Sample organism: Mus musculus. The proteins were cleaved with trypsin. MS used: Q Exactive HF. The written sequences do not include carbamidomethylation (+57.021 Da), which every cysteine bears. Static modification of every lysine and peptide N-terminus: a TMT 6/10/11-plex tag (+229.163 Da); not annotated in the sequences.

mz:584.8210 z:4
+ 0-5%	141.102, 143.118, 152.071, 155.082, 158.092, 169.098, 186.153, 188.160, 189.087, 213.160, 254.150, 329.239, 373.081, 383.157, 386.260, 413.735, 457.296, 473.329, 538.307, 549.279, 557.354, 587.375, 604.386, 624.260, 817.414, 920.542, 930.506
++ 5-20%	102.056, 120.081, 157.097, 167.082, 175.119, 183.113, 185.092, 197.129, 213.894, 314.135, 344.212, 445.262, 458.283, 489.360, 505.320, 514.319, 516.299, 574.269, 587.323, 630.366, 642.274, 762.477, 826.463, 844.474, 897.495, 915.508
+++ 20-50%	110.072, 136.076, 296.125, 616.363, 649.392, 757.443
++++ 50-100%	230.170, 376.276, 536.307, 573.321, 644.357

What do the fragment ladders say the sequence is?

The neutral mass is 2335.255 Da for the 4+ precursor at m/z 584.8210.

The y-ion series, read from the C-terminus, with a start of 19.018 (water plus a proton):
y1 376.276: +357.258 = K(+229.16)
y2 536.307: +160.031 = C(+57.02)
y3 649.392: +113.085 = L/I
y4 762.477: +113.085 = L/I
y6 920.542: +158.065 = possibly A + S, or G + T
MH+ minus the last y ion: 1415.72 = a gap of unknown composition

Reading from the N-terminal end, the b series starts at a proton (1.007):
b1 344.212: +343.205 = N with the terminal +229.16
b2 445.262: +101.050 = T
b3 516.299: +71.037 = A
b4 573.321: +57.022 = G
b5 644.357: +71.036 = A
b6 757.443: +113.086 = L/I
b7 844.474: +87.031 = S
b8 915.508: +71.034 = A

Across the two ladders, b 915.508 to the complement of y 920.542: 501.22 = a gap of unknown composition

That gives NTAGALSA[501.22 Da][158.065 Da]LLCK; these steps do not settle the rest. L stands for leucine or isoleucine, which have the same mass.

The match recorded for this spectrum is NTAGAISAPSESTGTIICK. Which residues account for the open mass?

PSEST weighs 501.207, for the gap of 501.22.
GT weighs 158.069, for the gap of 158.065.
Calculated mass 2335.246 Da; observed 2335.255 Da.

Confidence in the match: secure
What each peak is: immonium E = 102.056, internal AP-CO = 141.102, internal PS-CO = 157.097, internal PS-H2O = 167.082, internal AP = 169.098, internal PS = 185.092, internal ST = 189.087, intact tag = 230.170, internal PSE-H2O = 296.125, internal PSE = 314.135, b1 = 344.212, y1 = 376.276, b2 = 445.262, b3 = 516.299, y2 = 536.307, b4 = 573.321, a5 = 616.363, b5 = 644.357, y3 = 649.392, b6 = 757.443, y4 = 762.477, b7-H2O = 826.463, b7 = 844.474, b8-H2O = 897.495, b8 = 915.508, y6 = 920.542